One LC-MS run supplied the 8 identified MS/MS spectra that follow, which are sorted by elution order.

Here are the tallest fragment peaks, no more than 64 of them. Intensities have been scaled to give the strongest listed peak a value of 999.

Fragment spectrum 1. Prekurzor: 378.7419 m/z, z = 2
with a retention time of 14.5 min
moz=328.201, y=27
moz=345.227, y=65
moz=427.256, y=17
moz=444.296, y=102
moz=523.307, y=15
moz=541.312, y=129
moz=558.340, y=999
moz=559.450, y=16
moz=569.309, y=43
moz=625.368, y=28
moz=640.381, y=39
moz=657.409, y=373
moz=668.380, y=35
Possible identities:
1) VVNVLGR (prob. 0.99)
Modifications: none
Ions assigned:
moz=328.201, y=27, ann=y3-NH3
moz=345.227, y=65, ann=y3
moz=427.256, y=17, ann=?
moz=444.296, y=102, ann=y4
moz=523.307, y=15, ann=?
moz=541.312, y=129, ann=y5-NH3
moz=558.340, y=999, ann=y5
moz=559.450, y=16, ann=?
moz=569.309, y=43, ann=?
moz=625.368, y=28, ann=?
moz=640.381, y=39, ann=y6-NH3
moz=657.409, y=373, ann=y6
moz=668.380, y=35, ann=?

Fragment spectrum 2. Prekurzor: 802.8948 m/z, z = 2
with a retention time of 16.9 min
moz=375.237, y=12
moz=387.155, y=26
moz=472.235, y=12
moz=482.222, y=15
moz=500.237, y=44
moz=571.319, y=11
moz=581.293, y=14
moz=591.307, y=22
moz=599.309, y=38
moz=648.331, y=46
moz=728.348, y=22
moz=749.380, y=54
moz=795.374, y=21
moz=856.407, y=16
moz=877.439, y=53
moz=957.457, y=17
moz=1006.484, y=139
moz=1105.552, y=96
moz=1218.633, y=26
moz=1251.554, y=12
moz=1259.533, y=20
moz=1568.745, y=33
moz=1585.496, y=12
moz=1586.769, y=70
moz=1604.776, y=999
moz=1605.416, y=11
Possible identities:
1) EGAEIVEQTGSETVR (prob. 0.99)
Modifications: none
Ions assigned:
moz=375.237, y=12, ann=y3
moz=387.155, y=26, ann=b4
moz=472.235, y=12, ann=?
moz=482.222, y=15, ann=b5-H2O
moz=500.237, y=44, ann=b5
moz=571.319, y=11, ann=?
moz=581.293, y=14, ann=b6-H2O
moz=591.307, y=22, ann=y5
moz=599.309, y=38, ann=b6
moz=648.331, y=46, ann=y6
moz=728.348, y=22, ann=b7
moz=749.380, y=54, ann=y7
moz=795.374, y=21, ann=?
moz=856.407, y=16, ann=b8
moz=877.439, y=53, ann=y8
moz=957.457, y=17, ann=b9
moz=1006.484, y=139, ann=y9
moz=1105.552, y=96, ann=y10
moz=1218.633, y=26, ann=y11
moz=1251.554, y=12, ann=?
moz=1259.533, y=20, ann=?
moz=1568.745, y=33, ann=?
moz=1585.496, y=12, ann=?
moz=1586.769, y=70, ann=?
moz=1604.776, y=999, ann=prec
moz=1605.416, y=11, ann=?

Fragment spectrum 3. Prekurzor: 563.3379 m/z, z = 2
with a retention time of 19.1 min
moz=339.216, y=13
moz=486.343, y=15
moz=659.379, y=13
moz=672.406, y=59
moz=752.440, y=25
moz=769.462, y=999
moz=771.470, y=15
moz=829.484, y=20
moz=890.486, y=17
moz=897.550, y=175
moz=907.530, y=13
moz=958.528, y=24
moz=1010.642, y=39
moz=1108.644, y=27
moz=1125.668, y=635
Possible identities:
1) DLKPGEVLVR (prob. 0.99)
Modifications: none
Ions assigned:
moz=339.216, y=13, ann=?
moz=486.343, y=15, ann=y4
moz=659.379, y=13, ann=?
moz=672.406, y=59, ann=y6
moz=752.440, y=25, ann=y7-NH3
moz=769.462, y=999, ann=y7
moz=771.470, y=15, ann=?
moz=829.484, y=20, ann=?
moz=890.486, y=17, ann=?
moz=897.550, y=175, ann=y8
moz=907.530, y=13, ann=?
moz=958.528, y=24, ann=?
moz=1010.642, y=39, ann=y9
moz=1108.644, y=27, ann=?
moz=1125.668, y=635, ann=prec

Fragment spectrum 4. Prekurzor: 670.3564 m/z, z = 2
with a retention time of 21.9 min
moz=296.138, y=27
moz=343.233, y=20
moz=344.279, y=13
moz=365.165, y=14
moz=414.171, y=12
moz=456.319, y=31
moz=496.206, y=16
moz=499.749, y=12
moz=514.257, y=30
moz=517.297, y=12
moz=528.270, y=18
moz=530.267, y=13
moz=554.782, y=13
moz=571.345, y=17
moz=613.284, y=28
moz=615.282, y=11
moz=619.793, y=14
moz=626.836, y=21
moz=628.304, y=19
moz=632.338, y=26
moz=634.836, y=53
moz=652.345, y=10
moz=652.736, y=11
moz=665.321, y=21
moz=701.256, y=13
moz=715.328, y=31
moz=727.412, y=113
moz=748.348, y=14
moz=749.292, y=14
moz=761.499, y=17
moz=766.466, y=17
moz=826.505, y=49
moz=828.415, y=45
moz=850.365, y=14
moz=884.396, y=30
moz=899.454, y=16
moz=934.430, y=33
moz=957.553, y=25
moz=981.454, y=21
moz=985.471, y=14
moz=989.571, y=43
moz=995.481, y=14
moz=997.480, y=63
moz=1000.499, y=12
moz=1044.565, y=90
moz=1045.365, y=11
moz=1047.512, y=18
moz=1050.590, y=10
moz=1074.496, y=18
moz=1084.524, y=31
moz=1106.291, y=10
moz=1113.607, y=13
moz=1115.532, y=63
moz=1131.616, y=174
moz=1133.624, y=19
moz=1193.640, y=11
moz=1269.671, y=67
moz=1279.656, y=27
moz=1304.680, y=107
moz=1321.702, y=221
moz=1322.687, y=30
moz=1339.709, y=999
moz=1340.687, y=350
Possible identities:
1) AHSSMVGVDLPVK (prob. 0.99)
Modifications: none
Ions assigned:
moz=296.138, y=27, ann=b3
moz=343.233, y=20, ann=y3
moz=344.279, y=13, ann=?
moz=365.165, y=14, ann=?
moz=414.171, y=12, ann=?
moz=456.319, y=31, ann=y4
moz=496.206, y=16, ann=b5-H2O
moz=499.749, y=12, ann=?
moz=514.257, y=30, ann=?
moz=517.297, y=12, ann=?
moz=528.270, y=18, ann=?
moz=530.267, y=13, ann=?
moz=554.782, y=13, ann=?
moz=571.345, y=17, ann=y5
moz=613.284, y=28, ann=b6
moz=615.282, y=11, ann=?
moz=619.793, y=14, ann=?
moz=626.836, y=21, ann=?
moz=628.304, y=19, ann=?
moz=632.338, y=26, ann=?
moz=634.836, y=53, ann=y12^2
moz=652.345, y=10, ann=?
moz=652.736, y=11, ann=?
moz=665.321, y=21, ann=?
moz=701.256, y=13, ann=?
moz=715.328, y=31, ann=?
moz=727.412, y=113, ann=?
moz=748.348, y=14, ann=?
moz=749.292, y=14, ann=?
moz=761.499, y=17, ann=?
moz=766.466, y=17, ann=?
moz=826.505, y=49, ann=y8
moz=828.415, y=45, ann=?
moz=850.365, y=14, ann=?
moz=884.396, y=30, ann=b9
moz=899.454, y=16, ann=?
moz=934.430, y=33, ann=?
moz=957.553, y=25, ann=y9
moz=981.454, y=21, ann=?
moz=985.471, y=14, ann=?
moz=989.571, y=43, ann=?
moz=995.481, y=14, ann=?
moz=997.480, y=63, ann=b10
moz=1000.499, y=12, ann=?
moz=1044.565, y=90, ann=y10
moz=1045.365, y=11, ann=?
moz=1047.512, y=18, ann=?
moz=1050.590, y=10, ann=?
moz=1074.496, y=18, ann=?
moz=1084.524, y=31, ann=?
moz=1106.291, y=10, ann=?
moz=1113.607, y=13, ann=y11-H2O
moz=1115.532, y=63, ann=?
moz=1131.616, y=174, ann=y11
moz=1133.624, y=19, ann=?
moz=1193.640, y=11, ann=?
moz=1269.671, y=67, ann=?
moz=1279.656, y=27, ann=?
moz=1304.680, y=107, ann=?
moz=1321.702, y=221, ann=?
moz=1322.687, y=30, ann=?
moz=1339.709, y=999, ann=prec
moz=1340.687, y=350, ann=?
Probable co-eluting peptide: LLDTALSGSSYSK (2+, m/z 671.35): y7 715.33, y8 828.42, y9 899.45, y10 1000.50

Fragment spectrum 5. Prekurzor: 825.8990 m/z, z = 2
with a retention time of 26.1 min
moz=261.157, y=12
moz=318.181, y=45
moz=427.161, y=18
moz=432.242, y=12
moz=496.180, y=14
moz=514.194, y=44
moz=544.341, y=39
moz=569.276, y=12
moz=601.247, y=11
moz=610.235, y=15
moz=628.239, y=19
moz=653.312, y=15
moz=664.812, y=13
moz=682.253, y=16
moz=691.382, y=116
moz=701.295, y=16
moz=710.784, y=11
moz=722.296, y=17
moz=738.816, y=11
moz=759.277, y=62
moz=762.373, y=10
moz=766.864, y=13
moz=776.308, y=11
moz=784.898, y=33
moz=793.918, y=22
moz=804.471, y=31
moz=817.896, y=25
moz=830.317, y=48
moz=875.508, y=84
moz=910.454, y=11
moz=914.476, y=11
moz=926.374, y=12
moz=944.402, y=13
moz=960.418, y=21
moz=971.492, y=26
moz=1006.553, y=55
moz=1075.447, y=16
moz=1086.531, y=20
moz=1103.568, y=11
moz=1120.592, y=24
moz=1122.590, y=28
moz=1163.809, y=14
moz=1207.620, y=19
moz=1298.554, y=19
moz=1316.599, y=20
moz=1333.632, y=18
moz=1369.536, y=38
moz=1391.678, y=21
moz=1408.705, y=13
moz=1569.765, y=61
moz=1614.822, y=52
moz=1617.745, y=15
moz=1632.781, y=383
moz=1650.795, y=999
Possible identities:
1) QNSNSNMAIM[+15.9949]LIGNK (prob. 0.99)
Modifications: oxidation on M10
Ions assigned:
moz=261.157, y=12, ann=y2
moz=318.181, y=45, ann=y3
moz=427.161, y=18, ann=b4-NH3
moz=432.242, y=12, ann=?
moz=496.180, y=14, ann=?
moz=514.194, y=44, ann=b5-NH3
moz=544.341, y=39, ann=y5
moz=569.276, y=12, ann=?
moz=601.247, y=11, ann=?
moz=610.235, y=15, ann=?
moz=628.239, y=19, ann=b6-NH3
moz=653.312, y=15, ann=?
moz=664.812, y=13, ann=?
moz=682.253, y=16, ann=?
moz=691.382, y=116, ann=y6
moz=701.295, y=16, ann=?
moz=710.784, y=11, ann=?
moz=722.296, y=17, ann=?
moz=738.816, y=11, ann=?
moz=759.277, y=62, ann=b7-NH3
moz=762.373, y=10, ann=?
moz=766.864, y=13, ann=?
moz=776.308, y=11, ann=b7
moz=784.898, y=33, ann=?
moz=793.918, y=22, ann=?
moz=804.471, y=31, ann=y7
moz=817.896, y=25, ann=?
moz=830.317, y=48, ann=b8-NH3
moz=875.508, y=84, ann=y8
moz=910.454, y=11, ann=?
moz=914.476, y=11, ann=?
moz=926.374, y=12, ann=?
moz=944.402, y=13, ann=?
moz=960.418, y=21, ann=b9
moz=971.492, y=26, ann=?
moz=1006.553, y=55, ann=y9
moz=1075.447, y=16, ann=?
moz=1086.531, y=20, ann=?
moz=1103.568, y=11, ann=y10-NH3
moz=1120.592, y=24, ann=y10
moz=1122.590, y=28, ann=?
moz=1163.809, y=14, ann=?
moz=1207.620, y=19, ann=y11
moz=1298.554, y=19, ann=?
moz=1316.599, y=20, ann=b12-NH3
moz=1333.632, y=18, ann=b12
moz=1369.536, y=38, ann=?
moz=1391.678, y=21, ann=y13-NH3
moz=1408.705, y=13, ann=y13
moz=1569.765, y=61, ann=?
moz=1614.822, y=52, ann=?
moz=1617.745, y=15, ann=?
moz=1632.781, y=383, ann=?
moz=1650.795, y=999, ann=prec

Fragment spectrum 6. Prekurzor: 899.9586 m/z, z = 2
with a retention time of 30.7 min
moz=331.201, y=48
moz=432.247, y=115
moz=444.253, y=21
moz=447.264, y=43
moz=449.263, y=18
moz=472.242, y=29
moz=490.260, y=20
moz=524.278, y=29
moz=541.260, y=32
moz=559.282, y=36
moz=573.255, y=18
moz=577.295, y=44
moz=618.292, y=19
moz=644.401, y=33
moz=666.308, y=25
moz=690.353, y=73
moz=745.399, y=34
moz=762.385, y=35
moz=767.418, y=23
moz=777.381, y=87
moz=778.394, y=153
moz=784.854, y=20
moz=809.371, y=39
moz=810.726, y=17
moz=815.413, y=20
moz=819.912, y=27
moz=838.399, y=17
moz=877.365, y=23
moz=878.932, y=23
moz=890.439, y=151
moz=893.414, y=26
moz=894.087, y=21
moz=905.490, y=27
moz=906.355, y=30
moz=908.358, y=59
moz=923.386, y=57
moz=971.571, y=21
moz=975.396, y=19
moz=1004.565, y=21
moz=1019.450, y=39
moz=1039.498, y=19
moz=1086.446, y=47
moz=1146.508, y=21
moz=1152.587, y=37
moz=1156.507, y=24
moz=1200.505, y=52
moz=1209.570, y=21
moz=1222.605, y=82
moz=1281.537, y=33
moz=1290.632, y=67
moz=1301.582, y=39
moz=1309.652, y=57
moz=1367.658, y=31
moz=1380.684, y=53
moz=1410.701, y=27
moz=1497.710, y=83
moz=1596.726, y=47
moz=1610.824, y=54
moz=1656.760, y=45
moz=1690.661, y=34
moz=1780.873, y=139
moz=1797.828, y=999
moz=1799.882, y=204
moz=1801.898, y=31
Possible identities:
1) TSSLTSGDC[+57.0215]FVLVTPSK (prob. 0.90)
Modifications: carbamidomethylation on C9
Ions assigned:
moz=331.201, y=48, ann=y3
moz=432.247, y=115, ann=y4
moz=444.253, y=21, ann=?
moz=447.264, y=43, ann=?
moz=449.263, y=18, ann=?
moz=472.242, y=29, ann=b5-H2O
moz=490.260, y=20, ann=b5
moz=524.278, y=29, ann=?
moz=541.260, y=32, ann=?
moz=559.282, y=36, ann=b6-H2O
moz=573.255, y=18, ann=?
moz=577.295, y=44, ann=b6
moz=618.292, y=19, ann=?
moz=644.401, y=33, ann=y6
moz=666.308, y=25, ann=?
moz=690.353, y=73, ann=?
moz=745.399, y=34, ann=?
moz=762.385, y=35, ann=y14^2
moz=767.418, y=23, ann=?
moz=777.381, y=87, ann=?
moz=778.394, y=153, ann=?
moz=784.854, y=20, ann=?
moz=809.371, y=39, ann=?
moz=810.726, y=17, ann=?
moz=815.413, y=20, ann=?
moz=819.912, y=27, ann=?
moz=838.399, y=17, ann=?
moz=877.365, y=23, ann=?
moz=878.932, y=23, ann=?
moz=890.439, y=151, ann=?
moz=893.414, y=26, ann=?
moz=894.087, y=21, ann=?
moz=905.490, y=27, ann=?
moz=906.355, y=30, ann=?
moz=908.358, y=59, ann=?
moz=923.386, y=57, ann=?
moz=971.571, y=21, ann=?
moz=975.396, y=19, ann=?
moz=1004.565, y=21, ann=?
moz=1019.450, y=39, ann=?
moz=1039.498, y=19, ann=?
moz=1086.446, y=47, ann=?
moz=1146.508, y=21, ann=?
moz=1152.587, y=37, ann=?
moz=1156.507, y=24, ann=?
moz=1200.505, y=52, ann=?
moz=1209.570, y=21, ann=?
moz=1222.605, y=82, ann=y11
moz=1281.537, y=33, ann=?
moz=1290.632, y=67, ann=?
moz=1301.582, y=39, ann=?
moz=1309.652, y=57, ann=y12
moz=1367.658, y=31, ann=b13
moz=1380.684, y=53, ann=?
moz=1410.701, y=27, ann=y13
moz=1497.710, y=83, ann=?
moz=1596.726, y=47, ann=?
moz=1610.824, y=54, ann=y15
moz=1656.760, y=45, ann=?
moz=1690.661, y=34, ann=?
moz=1780.873, y=139, ann=?
moz=1797.828, y=999, ann=?
moz=1799.882, y=204, ann=?
moz=1801.898, y=31, ann=?

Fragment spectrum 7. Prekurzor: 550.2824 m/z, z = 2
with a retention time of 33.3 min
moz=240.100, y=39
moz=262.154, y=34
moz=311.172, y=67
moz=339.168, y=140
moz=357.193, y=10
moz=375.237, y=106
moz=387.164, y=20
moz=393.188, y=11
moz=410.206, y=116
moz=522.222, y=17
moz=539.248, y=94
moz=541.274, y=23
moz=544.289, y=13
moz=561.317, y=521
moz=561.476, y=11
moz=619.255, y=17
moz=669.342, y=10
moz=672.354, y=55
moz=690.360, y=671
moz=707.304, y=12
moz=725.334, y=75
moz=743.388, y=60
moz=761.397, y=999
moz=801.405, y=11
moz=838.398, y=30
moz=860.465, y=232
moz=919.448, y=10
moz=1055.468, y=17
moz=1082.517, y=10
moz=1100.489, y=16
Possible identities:
1) [-17.0265]-QQVAEWLSR (prob. 0.99)
Modifications: cyclisation to pyroglutamate on the N-terminus
Ions assigned:
moz=240.100, y=39, ann=b2
moz=262.154, y=34, ann=y2
moz=311.172, y=67, ann=a3
moz=339.168, y=140, ann=b3
moz=357.193, y=10, ann=?
moz=375.237, y=106, ann=y3
moz=387.164, y=20, ann=?
moz=393.188, y=11, ann=?
moz=410.206, y=116, ann=b4
moz=522.222, y=17, ann=b5-NH3
moz=539.248, y=94, ann=b5
moz=541.274, y=23, ann=prec-H2O^2
moz=544.289, y=13, ann=y4-NH3
moz=561.317, y=521, ann=y4
moz=561.476, y=11, ann=?
moz=619.255, y=17, ann=?
moz=669.342, y=10, ann=?
moz=672.354, y=55, ann=y5-H2O
moz=690.360, y=671, ann=y5
moz=707.304, y=12, ann=?
moz=725.334, y=75, ann=b6
moz=743.388, y=60, ann=y6-H2O
moz=761.397, y=999, ann=y6
moz=801.405, y=11, ann=?
moz=838.398, y=30, ann=?
moz=860.465, y=232, ann=y7
moz=919.448, y=10, ann=?
moz=1055.468, y=17, ann=?
moz=1082.517, y=10, ann=?
moz=1100.489, y=16, ann=?

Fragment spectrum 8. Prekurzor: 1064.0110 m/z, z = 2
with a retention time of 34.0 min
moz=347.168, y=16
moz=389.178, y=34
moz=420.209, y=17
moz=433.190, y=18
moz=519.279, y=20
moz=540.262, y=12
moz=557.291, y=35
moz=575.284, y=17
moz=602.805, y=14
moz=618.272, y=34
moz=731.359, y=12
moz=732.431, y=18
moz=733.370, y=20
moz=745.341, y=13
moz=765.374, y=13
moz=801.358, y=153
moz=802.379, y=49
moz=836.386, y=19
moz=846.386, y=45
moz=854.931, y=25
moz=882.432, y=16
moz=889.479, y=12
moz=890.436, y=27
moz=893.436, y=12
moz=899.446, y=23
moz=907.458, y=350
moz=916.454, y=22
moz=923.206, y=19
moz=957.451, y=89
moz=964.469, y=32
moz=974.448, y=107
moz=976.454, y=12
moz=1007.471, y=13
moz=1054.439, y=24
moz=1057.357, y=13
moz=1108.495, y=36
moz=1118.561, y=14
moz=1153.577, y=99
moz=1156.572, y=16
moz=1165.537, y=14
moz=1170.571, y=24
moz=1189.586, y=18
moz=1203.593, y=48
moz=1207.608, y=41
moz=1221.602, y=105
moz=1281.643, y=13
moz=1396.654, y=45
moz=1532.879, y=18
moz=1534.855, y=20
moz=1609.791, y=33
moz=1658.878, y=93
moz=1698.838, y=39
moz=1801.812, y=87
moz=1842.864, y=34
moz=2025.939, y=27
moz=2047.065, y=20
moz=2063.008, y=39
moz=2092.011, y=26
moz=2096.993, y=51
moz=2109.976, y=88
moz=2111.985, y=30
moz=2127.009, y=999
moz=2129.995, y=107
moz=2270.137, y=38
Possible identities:
1) ANVM[+15.9949]WIDQPVGVGFSYGDR (prob. 0.90)
Modifications: oxidation on M4
Ions assigned:
moz=347.168, y=16, ann=y3
moz=389.178, y=34, ann=?
moz=420.209, y=17, ann=?
moz=433.190, y=18, ann=?
moz=519.279, y=20, ann=?
moz=540.262, y=12, ann=?
moz=557.291, y=35, ann=?
moz=575.284, y=17, ann=?
moz=602.805, y=14, ann=?
moz=618.272, y=34, ann=b5
moz=731.359, y=12, ann=b6
moz=732.431, y=18, ann=?
moz=733.370, y=20, ann=?
moz=745.341, y=13, ann=?
moz=765.374, y=13, ann=?
moz=801.358, y=153, ann=y7
moz=802.379, y=49, ann=?
moz=836.386, y=19, ann=?
moz=846.386, y=45, ann=b7
moz=854.931, y=25, ann=?
moz=882.432, y=16, ann=?
moz=889.479, y=12, ann=?
moz=890.436, y=27, ann=?
moz=893.436, y=12, ann=?
moz=899.446, y=23, ann=?
moz=907.458, y=350, ann=?
moz=916.454, y=22, ann=?
moz=923.206, y=19, ann=?
moz=957.451, y=89, ann=y9
moz=964.469, y=32, ann=?
moz=974.448, y=107, ann=b8
moz=976.454, y=12, ann=?
moz=1007.471, y=13, ann=?
moz=1054.439, y=24, ann=?
moz=1057.357, y=13, ann=?
moz=1108.495, y=36, ann=?
moz=1118.561, y=14, ann=?
moz=1153.577, y=99, ann=y11
moz=1156.572, y=16, ann=?
moz=1165.537, y=14, ann=?
moz=1170.571, y=24, ann=b10
moz=1189.586, y=18, ann=?
moz=1203.593, y=48, ann=?
moz=1207.608, y=41, ann=?
moz=1221.602, y=105, ann=?
moz=1281.643, y=13, ann=y12
moz=1396.654, y=45, ann=y13
moz=1532.879, y=18, ann=?
moz=1534.855, y=20, ann=?
moz=1609.791, y=33, ann=?
moz=1658.878, y=93, ann=?
moz=1698.838, y=39, ann=?
moz=1801.812, y=87, ann=?
moz=1842.864, y=34, ann=y16
moz=2025.939, y=27, ann=?
moz=2047.065, y=20, ann=?
moz=2063.008, y=39, ann=?
moz=2092.011, y=26, ann=?
moz=2096.993, y=51, ann=?
moz=2109.976, y=88, ann=?
moz=2111.985, y=30, ann=?
moz=2127.009, y=999, ann=prec
moz=2129.995, y=107, ann=?
moz=2270.137, y=38, ann=?

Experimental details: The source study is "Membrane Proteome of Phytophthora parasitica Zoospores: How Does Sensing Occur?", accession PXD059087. In terms of species, the sample is from Phytophthora nicotianae. Experimental condition: material: zoospore flagella membrane fraction; time: zoospore stage; medium: V8 liquid medium, then 2% water agar for 7 days, zoospores released in water; extract: membrane-enriched (Mem-PER), SDS-PAGE gel band in-gel tryptic digest. Digestion: trypsin. For these measurements the instrument was timsTOF Pro.